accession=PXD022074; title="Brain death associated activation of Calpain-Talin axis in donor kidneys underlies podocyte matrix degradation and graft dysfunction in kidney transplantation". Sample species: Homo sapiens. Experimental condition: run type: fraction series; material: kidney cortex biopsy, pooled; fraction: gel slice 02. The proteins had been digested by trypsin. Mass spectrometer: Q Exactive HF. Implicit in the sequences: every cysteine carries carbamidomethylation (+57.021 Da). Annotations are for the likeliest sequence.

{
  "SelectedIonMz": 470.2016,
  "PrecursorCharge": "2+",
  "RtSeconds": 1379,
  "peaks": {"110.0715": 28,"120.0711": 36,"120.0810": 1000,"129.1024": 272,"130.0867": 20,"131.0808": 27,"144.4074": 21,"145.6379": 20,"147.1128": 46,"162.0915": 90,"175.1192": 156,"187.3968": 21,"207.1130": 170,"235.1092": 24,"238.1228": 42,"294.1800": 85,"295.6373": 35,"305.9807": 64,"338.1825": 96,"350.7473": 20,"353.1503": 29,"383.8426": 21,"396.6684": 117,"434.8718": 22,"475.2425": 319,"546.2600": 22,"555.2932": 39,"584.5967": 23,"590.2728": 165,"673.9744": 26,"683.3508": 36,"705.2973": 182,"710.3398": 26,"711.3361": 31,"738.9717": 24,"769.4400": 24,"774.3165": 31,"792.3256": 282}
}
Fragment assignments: 175.1192 is y1; 338.1825 is y2; 475.2425 is y3; 590.2728 is y4; 295.6373 is y4 2+; 705.2973 is y5; 353.1503 is y5 2+; 792.3256 is y6; 396.6684 is y6 2+; 235.1092 is b2; 774.3165 is y6-H2O; 207.1130 is a2; 110.0715 is Imm-H; 120.0810 is Imm-F
Candidate: FSDDHYR
Estimated confidence: firm
Elemental formula: C41H54N12O14
Mass error: +0.4 ppm
Matched intensity: 71%
Cleavages seen: 6 of 6
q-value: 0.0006
From protein: NAD(P) transhydrogenase, mitochondrial (NNT, Q13423)
Residues: 101-107
Species: Homo sapiens
Order taken from the database: none